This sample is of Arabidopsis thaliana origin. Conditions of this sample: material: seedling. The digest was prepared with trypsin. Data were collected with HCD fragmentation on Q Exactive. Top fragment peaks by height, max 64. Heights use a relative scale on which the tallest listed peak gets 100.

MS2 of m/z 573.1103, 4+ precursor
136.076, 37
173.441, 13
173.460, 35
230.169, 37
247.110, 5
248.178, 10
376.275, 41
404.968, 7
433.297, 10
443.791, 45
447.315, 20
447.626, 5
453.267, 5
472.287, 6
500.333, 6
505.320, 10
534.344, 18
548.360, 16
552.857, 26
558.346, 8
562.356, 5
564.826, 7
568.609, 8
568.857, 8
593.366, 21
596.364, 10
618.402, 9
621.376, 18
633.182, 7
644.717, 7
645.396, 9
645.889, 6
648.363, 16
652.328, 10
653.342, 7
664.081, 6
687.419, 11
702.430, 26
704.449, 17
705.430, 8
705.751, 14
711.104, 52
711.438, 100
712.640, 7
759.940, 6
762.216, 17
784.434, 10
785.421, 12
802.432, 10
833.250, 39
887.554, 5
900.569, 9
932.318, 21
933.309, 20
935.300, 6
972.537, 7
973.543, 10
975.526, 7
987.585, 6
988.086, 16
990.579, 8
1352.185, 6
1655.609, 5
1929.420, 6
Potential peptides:
* [+229.1629]-AK[+229.1629]LDLADK[+229.1629]ELEK[+229.1629], 99%
PTMs: a TMT 6/10/11-plex tag on the N-terminus, a TMT 6/10/11-plex tag on K2, a TMT 6/10/11-plex tag on K8 and a TMT 6/10/11-plex tag on K12 | Formula: C92[13C]16H185N19[15N]4O29 | Calculated monoisotopic mass: 2288.4127 Da | Precursor error: -0.3 ppm | Matched intensity: 25% | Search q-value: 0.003 | Precursor neutral mass: 2288.412 Da
Fragment annotation: {"tag ion": 230.169, "y1": 376.275, "b4^2+": 443.791, "b5^2+": 500.333, "y2": 505.320, "y5^2+": 552.857, "precursor-H2O^4+": 568.609, "precursor-NH3^4+": 568.857, "b7^2+": 593.366, "y3": 618.402, "y7^2+": 645.889, "y8^2+": 702.430, "y9^2+": 759.940}